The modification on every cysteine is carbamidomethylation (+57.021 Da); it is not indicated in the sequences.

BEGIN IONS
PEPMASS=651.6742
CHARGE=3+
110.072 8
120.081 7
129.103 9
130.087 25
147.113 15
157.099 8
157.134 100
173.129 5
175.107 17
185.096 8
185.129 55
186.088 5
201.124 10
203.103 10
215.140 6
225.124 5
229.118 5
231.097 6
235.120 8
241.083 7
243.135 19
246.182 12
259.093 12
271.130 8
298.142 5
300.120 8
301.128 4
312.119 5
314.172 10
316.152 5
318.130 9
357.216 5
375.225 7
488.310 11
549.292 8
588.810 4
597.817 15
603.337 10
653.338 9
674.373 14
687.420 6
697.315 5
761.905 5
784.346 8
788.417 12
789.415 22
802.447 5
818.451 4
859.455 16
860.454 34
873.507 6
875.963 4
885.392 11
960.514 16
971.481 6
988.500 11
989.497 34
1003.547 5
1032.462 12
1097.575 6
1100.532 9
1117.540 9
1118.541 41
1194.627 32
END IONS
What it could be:
* TTDLSIQPHSADLTVQAR	very likely
Mods: none | Formula: C82H137N25O30 | Theoretical neutral mass: 1951.9963 Da | Share of listed intensity explained: 22% | Bonds covered: 8 of 17
What each peak is: 687.420 y6, 802.447 y7, 960.514 y9, 1097.575 y10, 549.292 y10²⁺, 1194.627 y11, 597.817 y11²⁺, 761.905 y14²⁺, 818.451 y15²⁺, 875.963 y16²⁺, 203.103 b2, 318.130 b3, 588.810 y11-H2O²⁺, 653.338 y12-NH3²⁺, 300.120 b3-H2O, 175.107 a2, 298.142 int(DLS-H2O), 316.152 int(DLS), 110.072 imm H

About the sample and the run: The material is from Homo sapiens. Experimental condition: material: integrin adhesion complexes from keratinocytes; time: 72 h culture; extract: DTBP-crosslinked integrin adhesion complex isolation, in-gel trypsin digestion. Digestion: trypsin. Analysis was carried out on Q Exactive HF.